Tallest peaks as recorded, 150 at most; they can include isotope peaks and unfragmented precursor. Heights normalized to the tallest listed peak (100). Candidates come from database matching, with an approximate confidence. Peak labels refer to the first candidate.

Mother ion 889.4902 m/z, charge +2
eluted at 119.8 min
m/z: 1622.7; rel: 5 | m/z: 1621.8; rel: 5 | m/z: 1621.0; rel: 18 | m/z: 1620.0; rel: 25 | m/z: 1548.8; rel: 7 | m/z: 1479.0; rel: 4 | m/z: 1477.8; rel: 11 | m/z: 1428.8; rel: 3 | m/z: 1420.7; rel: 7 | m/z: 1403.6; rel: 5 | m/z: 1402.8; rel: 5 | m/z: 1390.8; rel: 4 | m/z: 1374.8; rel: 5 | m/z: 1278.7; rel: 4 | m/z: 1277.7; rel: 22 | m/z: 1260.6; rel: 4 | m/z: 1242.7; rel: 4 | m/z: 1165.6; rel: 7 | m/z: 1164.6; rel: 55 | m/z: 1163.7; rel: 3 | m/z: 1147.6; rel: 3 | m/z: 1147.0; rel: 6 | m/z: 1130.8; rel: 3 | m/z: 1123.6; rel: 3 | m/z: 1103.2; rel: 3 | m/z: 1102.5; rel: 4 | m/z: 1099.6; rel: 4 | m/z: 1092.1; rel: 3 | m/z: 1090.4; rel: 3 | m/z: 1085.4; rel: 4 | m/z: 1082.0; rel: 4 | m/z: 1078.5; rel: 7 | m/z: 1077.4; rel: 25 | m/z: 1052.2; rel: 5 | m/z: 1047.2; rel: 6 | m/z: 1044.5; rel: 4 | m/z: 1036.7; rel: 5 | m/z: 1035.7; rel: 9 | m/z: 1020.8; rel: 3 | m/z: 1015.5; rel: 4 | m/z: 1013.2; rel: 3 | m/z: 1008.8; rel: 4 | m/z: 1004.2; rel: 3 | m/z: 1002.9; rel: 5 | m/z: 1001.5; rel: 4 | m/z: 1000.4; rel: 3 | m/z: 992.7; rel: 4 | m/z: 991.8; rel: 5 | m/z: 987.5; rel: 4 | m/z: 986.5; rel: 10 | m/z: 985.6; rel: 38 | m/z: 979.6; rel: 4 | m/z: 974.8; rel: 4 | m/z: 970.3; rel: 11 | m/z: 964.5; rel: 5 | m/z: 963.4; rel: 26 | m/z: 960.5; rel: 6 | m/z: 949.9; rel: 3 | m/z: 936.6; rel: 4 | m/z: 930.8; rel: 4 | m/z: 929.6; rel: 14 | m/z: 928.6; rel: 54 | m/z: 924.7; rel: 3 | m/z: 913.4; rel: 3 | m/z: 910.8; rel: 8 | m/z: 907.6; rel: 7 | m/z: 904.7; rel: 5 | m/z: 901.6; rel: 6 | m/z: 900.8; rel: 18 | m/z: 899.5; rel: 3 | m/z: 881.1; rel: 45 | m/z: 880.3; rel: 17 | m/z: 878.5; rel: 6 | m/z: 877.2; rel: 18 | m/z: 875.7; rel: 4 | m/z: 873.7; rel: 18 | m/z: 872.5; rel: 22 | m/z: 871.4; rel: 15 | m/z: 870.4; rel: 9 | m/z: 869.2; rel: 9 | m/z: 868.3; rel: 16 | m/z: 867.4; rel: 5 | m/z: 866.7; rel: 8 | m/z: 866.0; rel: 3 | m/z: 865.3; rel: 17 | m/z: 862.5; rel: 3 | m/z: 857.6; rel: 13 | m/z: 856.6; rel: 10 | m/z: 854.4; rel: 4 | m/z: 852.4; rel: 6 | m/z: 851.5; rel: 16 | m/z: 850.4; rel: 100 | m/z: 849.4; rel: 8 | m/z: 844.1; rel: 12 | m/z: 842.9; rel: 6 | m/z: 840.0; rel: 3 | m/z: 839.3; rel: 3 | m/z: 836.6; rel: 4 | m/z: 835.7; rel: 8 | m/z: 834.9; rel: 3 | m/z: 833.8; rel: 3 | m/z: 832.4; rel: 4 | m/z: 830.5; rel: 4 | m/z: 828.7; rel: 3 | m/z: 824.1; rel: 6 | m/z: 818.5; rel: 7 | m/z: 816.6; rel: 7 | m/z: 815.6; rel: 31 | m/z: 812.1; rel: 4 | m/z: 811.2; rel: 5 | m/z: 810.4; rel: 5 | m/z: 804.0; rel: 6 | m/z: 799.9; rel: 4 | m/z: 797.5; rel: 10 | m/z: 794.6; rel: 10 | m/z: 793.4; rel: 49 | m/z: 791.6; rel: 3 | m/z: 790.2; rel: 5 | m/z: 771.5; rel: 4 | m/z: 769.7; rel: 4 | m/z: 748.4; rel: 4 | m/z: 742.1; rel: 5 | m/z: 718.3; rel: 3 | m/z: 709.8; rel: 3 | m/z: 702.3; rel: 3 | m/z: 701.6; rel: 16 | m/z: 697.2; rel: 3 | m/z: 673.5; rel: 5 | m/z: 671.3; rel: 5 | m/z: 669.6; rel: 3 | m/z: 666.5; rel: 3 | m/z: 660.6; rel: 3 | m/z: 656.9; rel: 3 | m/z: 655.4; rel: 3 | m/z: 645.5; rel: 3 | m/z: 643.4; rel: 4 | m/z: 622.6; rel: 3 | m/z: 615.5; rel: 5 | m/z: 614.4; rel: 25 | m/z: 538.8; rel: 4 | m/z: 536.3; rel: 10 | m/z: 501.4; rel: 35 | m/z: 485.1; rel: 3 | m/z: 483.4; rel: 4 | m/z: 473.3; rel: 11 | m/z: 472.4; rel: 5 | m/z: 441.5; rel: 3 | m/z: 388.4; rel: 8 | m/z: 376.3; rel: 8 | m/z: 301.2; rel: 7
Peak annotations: 376.3 is y1 +K[+229.1629], 536.3 is y2 +C[+57.0215], 793.4 is y4 +PC[+57.0215], 850.4 is y5 +G, 963.4 is y6 +L, 1077.4 is y7 +N, 1164.6 is y8 +S, 1277.7 is y9 +L, 1390.8 is y10 +L, 1477.8 is y11 +S, 301.2 is b1 +[+229.1629]-A, 388.4 is b2 +S, 501.4 is b3 +L, 614.4 is b4 +L, 701.6 is b5 +S, 815.6 is b6 +N, 928.6 is b7 +L, 985.6 is b8 +G, 1242.7 is b10 +PC[+57.0215], 1402.8 is b11 +C[+57.0215], 832.4 is y5-H2O, 1260.6 is y9-NH3, 483.4 is b3-H2O, 797.5 is b6-H2O, 473.3 is a3, 673.5 is a5, 880.3 is p-H2O++, 615.5 is b4 13C, 794.6 is y4 13C, 816.6 is b6 13C, 851.5 is y5 13C, 929.6 is b7 13C, 964.5 is y6 13C, 986.5 is b8 13C, 1078.5 is y7 13C, 1165.6 is y8 13C, 1278.7 is y9 13C, 1403.6 is b11 13C
Likeliest peptide: [+229.1629]-ASLLSNLGPC[+57.0215]C[+57.0215]K[+229.1629]
Confidence: 99%
Other contenders: nothing close
Molecular formula: C70[13C]8H134N18[15N]2O22S2
Intensity explained: 49%
Backbone bonds with an ion: 10 of 11
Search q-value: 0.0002
Order not shown by the fragments: P9-C10

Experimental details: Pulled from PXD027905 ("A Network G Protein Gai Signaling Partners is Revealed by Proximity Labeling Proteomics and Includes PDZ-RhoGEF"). Sample organism: Homo sapiens. The study used BioID2 proximity labeling in intact cells to find proteins that selectively interact with the GTP-bound (active) form of Gαi1. Biotinylated proteins from cells expressing BioID2-tagged Gαi1 constructs, including a constitutively active mutant, were compared by TMT 10-plex quantitative proteomics. All conditions are multiplexed in one pooled, fractionated sample. Peptides were produced with trypsin as the protease. Instrument and fragmentation method: Orbitrap Fusion, CID. Fragment tolerance: 0.5 m/z.